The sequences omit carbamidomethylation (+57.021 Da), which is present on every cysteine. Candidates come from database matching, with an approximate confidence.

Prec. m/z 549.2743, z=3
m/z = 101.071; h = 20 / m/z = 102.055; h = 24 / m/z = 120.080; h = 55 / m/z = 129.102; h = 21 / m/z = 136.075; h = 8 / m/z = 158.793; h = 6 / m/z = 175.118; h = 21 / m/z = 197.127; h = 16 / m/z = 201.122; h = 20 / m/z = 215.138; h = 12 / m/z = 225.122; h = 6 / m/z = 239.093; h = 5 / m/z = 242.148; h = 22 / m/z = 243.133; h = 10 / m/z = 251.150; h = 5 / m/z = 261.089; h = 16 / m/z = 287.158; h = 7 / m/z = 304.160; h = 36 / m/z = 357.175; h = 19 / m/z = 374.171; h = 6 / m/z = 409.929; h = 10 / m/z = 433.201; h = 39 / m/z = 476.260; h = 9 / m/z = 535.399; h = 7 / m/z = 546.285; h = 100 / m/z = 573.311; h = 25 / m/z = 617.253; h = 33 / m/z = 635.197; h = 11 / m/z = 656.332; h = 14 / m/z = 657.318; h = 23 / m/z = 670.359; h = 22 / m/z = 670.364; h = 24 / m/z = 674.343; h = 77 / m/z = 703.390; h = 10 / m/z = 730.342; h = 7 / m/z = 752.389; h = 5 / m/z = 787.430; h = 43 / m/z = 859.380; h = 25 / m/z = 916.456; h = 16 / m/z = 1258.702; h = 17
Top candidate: MELQDLELQLEER (prob. 99%)
Chemical formula: C69H116N18O26S; Mass error: -1.1 ppm; Matched intensity: 65%; Bonds covered: 10 of 12; Taxon: Homo sapiens; Measured neutral mass: 1644.801 Da; Order not fixed by the main ion series: M1-E2, Q4-D5
Matched peaks: 175.118 y1, 304.160 y2, 433.201 y3, 546.285 y4, 674.343 y5, 787.430 y6, 261.089 b2, 374.171 b3, 617.253 b5, 730.342 b6, 859.380 b7, 656.332 y5-H2O, 657.318 y5-NH3, 215.138 internal EL-CO, 225.122 internal EL-H2O, 242.148 internal LQ, 243.133 internal EL, 357.175 internal LQD, 101.071 Q immonium, 102.055 E immonium

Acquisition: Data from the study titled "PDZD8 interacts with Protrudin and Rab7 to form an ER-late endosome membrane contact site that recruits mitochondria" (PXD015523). Species of origin: Homo sapiens. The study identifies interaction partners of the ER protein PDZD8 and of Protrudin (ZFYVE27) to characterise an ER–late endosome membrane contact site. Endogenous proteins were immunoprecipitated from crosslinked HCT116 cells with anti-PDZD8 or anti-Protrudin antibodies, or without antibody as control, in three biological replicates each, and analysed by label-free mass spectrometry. The sample: strain: HCT116; material: cells; treatment: DSP crosslinking; extract: immunoprecipitation, on-bead tryptic digest. The peptides result from digestion with trypsin. Instrument: Q Exactive Plus. Peaks come from MaxQuant's processed lists, in which most multiply charged fragments are given as 1+.